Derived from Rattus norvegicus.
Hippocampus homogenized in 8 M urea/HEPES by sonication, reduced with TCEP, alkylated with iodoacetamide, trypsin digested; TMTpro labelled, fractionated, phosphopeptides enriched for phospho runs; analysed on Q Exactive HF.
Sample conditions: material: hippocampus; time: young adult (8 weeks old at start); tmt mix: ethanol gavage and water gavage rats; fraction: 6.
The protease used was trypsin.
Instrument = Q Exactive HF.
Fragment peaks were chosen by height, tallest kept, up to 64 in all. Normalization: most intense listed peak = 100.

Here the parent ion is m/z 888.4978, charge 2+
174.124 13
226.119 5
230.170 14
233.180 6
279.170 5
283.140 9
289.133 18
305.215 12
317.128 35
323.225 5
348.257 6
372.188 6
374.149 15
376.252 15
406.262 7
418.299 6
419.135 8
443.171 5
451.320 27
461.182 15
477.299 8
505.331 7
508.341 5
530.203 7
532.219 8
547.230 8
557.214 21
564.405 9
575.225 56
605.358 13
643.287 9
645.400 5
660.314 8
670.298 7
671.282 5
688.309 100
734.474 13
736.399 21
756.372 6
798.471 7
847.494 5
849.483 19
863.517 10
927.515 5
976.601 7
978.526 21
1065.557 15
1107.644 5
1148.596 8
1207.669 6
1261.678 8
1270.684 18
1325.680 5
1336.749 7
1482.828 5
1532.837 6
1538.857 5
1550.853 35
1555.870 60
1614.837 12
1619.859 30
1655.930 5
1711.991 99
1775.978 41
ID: [+304.2071]-ATQMLESM[+15.9949]IK[+304.2071] (prob. 99%)
Molecular formula: C64[13C]14H136N14[15N]4O23S2
Calculated mass: 1774.9818 Da
Precursor error: -0.4 ppm
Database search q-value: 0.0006
Observed mass: 1774.981 Da
Fragment annotation: 451.320 is y(1); 564.405 is y(2); 798.471 is y(4); 927.515 is y(5); 376.252 is b(1); 477.299 is b(2); 605.358 is b(3); 736.399 is b(4); 849.483 is b(5); 978.526 is b(6); 1065.557 is b(7); 1325.680 is b(9); 734.474 is y(4)-CH4SO; 863.517 is y(5)-CH4SO; 976.601 is y(6)-CH4SO; 1107.644 is y(7)-CH4SO; 1336.749 is y(9)-CH4SO; 1148.596 is b(8)-CH4SO; 1261.678 is b(9)-CH4SO; 348.257 is a(1); 305.215 is cleaved tag